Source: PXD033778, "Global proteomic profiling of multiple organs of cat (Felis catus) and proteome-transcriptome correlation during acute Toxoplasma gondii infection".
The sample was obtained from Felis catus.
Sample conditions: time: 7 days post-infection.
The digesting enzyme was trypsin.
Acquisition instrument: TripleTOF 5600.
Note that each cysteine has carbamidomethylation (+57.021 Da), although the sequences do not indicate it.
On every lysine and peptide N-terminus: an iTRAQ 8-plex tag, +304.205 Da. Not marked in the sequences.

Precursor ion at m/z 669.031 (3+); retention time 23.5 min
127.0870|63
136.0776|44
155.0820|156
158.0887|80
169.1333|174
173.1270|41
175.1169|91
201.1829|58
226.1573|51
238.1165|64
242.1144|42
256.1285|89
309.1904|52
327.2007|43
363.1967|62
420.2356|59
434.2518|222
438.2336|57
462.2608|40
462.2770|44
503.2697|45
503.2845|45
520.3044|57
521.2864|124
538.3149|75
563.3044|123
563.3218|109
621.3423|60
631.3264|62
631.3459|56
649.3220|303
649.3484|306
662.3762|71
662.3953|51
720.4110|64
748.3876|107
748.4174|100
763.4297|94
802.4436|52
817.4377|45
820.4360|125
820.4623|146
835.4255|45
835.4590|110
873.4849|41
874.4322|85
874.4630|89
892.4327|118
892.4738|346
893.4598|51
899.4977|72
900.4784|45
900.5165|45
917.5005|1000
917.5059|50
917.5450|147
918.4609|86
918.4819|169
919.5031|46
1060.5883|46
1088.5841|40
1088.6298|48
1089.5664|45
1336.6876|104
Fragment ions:
- 175.1169: y1
- 238.1165: internal-PGT-H2O
- 242.1144: internal-SGP
- 256.1285: internal-PGT
- 363.1967: y3
- 434.2518: b1
- 462.2608: y4
- 503.2697: b2-H2O
- 521.2864: b2
- 563.3218: y5
- 621.3423: a3
- 631.3264: b3-H2O
- 649.3484: b3
- 662.3762: y6
- 748.4174: b4
- 763.4297: y7
- 802.4436: y8-H2O
- 817.4377: b5-H2O
- 820.4623: y8
- 835.4590: b5
- 874.4630: b6-H2O
- 892.4738: b6
- 899.4977: y9-H2O
- 900.4784: y9-NH3
- 917.5059: y9
- 1060.5883: a8
- 1088.5841: b8
What it could be:
1. ESQVSGPVPGTVTVTSR, probability 0.99
Mods: only the fixed ones | Molecular formula: C78[13C]7H145N24[15N]O30 | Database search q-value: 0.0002 | Measured neutral mass: 2004.071 Da | Residues whose order the peaks leave open: P7-V8, T15-S16